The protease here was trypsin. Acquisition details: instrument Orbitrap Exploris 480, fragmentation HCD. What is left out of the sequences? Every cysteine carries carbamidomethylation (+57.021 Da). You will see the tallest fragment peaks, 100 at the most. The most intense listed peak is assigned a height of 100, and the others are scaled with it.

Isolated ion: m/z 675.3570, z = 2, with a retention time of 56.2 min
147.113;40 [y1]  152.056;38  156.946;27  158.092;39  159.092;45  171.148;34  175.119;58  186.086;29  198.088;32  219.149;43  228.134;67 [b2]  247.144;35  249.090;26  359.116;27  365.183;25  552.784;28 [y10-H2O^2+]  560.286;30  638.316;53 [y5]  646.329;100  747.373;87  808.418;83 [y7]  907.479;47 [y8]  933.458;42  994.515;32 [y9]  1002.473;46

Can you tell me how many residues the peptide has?
Peptide length = 12 residues.

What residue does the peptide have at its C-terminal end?
It is lysine (K).

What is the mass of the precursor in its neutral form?
Evaluating 2 × (m/z − 1.00728) gives 1348.699 Da.

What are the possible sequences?
#1 LNQSVAVFDTQK - 99%

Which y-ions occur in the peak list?
y1, y5, y7, y8 and y9.

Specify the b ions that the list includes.
b2.

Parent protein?
Nitrite reductase (nirS, Q1LII2), residues 452 to 463.

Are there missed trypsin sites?
No missed sites.